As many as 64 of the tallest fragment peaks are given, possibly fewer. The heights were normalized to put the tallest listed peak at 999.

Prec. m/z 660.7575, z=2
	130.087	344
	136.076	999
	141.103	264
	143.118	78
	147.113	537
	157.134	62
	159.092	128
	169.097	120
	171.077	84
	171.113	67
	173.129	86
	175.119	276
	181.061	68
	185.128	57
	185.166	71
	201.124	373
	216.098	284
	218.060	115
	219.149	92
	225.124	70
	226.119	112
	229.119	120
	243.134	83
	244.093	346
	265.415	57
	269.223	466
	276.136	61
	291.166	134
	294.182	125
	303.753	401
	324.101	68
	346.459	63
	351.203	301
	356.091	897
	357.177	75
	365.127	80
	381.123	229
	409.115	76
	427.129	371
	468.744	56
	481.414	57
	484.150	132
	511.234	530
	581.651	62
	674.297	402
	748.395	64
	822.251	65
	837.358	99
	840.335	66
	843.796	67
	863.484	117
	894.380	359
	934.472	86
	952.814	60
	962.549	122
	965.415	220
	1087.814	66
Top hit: C[Pyro-carbamidomethyl]DPAGYYC[Carbamidomethyl]GFK (leaning)
Ion assignments:
136.076: imm(Y)
356.091: b3
147.113: y1
511.234: y4
674.297: y5
427.129: b4
894.380: y7
130.087: y1-NH3
351.203: y3
141.103: internal PA-CO
381.123: internal YC[Carbamidomethyl]G
965.415: y8
484.150: b5
294.182: y2
169.097: internal PA
218.060: internal C[Carbamidomethyl]G
226.119: internal PAG
837.358: y6
365.127: internal C[Carbamidomethyl]GF
409.115: b4-H2O
324.101: internal YC[Carbamidomethyl]

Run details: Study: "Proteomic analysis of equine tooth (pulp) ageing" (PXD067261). The sample was taken from Equus caballus. Sample conditions: material: dental pulp of cheek tooth; extract: guanidine hydrochloride extract. Protease: trypsin. Mass spectrometer: Q Exactive HF.